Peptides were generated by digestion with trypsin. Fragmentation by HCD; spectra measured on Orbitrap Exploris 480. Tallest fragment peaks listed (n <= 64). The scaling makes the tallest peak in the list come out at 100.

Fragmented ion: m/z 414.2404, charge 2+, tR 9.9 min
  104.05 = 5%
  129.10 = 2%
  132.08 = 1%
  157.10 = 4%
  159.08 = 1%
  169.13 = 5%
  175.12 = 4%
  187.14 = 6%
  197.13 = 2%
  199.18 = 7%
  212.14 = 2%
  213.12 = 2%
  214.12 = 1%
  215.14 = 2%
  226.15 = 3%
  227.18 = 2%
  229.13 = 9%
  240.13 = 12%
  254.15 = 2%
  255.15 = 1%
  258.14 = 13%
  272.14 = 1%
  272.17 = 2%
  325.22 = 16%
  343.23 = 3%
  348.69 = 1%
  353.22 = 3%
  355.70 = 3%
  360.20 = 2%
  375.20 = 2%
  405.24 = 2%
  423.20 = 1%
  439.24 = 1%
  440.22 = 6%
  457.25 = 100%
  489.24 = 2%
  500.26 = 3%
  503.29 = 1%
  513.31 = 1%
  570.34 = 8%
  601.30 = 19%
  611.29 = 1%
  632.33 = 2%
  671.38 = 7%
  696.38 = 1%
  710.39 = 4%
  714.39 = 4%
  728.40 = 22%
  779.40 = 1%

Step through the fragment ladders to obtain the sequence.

Charge 2+ and m/z 414.2404 put the neutral mass of the precursor at 826.466 Da.

y ladder, starting at 19.018 for water plus a proton, read from the C-terminus:
y1 175.12: +156.10 = R
y3 360.20: +185.08 = maybe A + N, or G + Q; order not shown
y4 457.25: +97.05 = P
y5 570.34: +113.09 = L/I
y6 671.38: +101.04 = T
y7 728.40: +57.02 = G
Going from the last y ion to the whole peptide (MH+): 99.07 = V

The b ladder begins at 1.007 (a proton) and is read from the N-terminus:
b? 157.10: +156.09 = maybe R, or G + V; order not shown
b? 258.14: +101.04 = T

Together the steps give VGTLP[185.08]R, with each open stretch written as its mass. Each L may be isoleucine.

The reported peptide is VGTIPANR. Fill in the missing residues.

The gap of 185.08 is AN, calculated 185.080.
Peptide mass: 826.466 Da (calculated).

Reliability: 99%
Ions assigned: {"175.12": "y1", "360.20": "y3", "457.25": "y4", "229.13": "y4++", "570.34": "y5", "671.38": "y6", "728.40": "y7", "157.10": "b2", "258.14": "b3", "272.14": "y2-NH3", "439.24": "y4-H2O", "440.22": "y4-NH3", "710.39": "y7-H2O", "355.70": "y7-H2O++", "240.13": "b3-H2O", "353.22": "b4-H2O", "129.10": "a2", "405.24": "prec-H2O++", "159.08": "int. GT", "187.14": "int. TI-CO", "197.13": "int. TI-H2O", "215.14": "int. TI"}
Likely co-fragmented peptide: MNQSFEKAER [z=3] - y3 375.20, y4 503.29, y5 632.33, y6 779.40